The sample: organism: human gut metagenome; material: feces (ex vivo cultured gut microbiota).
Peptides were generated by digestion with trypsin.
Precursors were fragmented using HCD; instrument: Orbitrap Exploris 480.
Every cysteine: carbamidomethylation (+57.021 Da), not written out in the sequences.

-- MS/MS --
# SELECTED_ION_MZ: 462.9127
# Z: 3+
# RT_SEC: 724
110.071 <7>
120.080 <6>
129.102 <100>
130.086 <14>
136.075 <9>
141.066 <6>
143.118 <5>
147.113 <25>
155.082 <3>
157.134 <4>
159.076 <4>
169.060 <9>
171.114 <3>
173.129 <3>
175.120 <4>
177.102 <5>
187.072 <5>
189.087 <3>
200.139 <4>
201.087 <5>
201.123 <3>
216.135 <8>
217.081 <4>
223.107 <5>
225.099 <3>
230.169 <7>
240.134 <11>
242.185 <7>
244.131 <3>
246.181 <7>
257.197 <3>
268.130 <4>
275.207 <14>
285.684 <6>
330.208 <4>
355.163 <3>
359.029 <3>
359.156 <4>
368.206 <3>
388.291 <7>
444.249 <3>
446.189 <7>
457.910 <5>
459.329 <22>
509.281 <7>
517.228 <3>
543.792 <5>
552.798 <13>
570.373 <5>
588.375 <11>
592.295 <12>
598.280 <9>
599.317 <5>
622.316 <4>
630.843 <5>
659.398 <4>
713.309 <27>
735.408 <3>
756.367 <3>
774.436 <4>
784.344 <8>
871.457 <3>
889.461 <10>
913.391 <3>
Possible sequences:
* GGNLKEPVTENTK, probability 65%
Measured neutral mass: 1385.716 Da
Fragment ions: 147.11 y1; 592.30 y5; 599.32 b6; 129.10 y1-H2O; 130.09 y1-NH3